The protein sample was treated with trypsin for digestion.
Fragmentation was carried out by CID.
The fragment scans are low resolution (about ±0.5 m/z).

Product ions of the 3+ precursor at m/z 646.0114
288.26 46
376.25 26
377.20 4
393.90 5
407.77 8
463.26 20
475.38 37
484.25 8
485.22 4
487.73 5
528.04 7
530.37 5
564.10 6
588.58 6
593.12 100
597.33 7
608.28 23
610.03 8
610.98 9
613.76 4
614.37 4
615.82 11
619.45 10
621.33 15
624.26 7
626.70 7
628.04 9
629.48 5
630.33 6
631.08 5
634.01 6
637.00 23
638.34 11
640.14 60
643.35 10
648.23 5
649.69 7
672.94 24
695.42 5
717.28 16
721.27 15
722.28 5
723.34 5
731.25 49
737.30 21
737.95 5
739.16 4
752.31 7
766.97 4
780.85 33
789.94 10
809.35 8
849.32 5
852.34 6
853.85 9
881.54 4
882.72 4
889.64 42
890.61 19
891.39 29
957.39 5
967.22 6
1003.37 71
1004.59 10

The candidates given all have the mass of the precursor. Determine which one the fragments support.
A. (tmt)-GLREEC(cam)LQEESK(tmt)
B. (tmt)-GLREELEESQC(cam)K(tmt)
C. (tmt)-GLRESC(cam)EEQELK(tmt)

Pick A, (tmt)-GLREEC(cam)LQEESK(tmt). b and y ions matched in the spectrum: 11 for A, 6 for B and 4 for C.

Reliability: near certain, 99%
Ion assignments:
376.25 → y1
377.20 → y1 M+1
463.26 → y2
487.73 → b6 2+
608.28 → b8 2+
640.14 → prec-H2O 3+
672.94 → b9 2+
721.27 → y4
722.28 → y4 M+1
737.30 → b10 2+
780.85 → b11 2+
849.32 → y5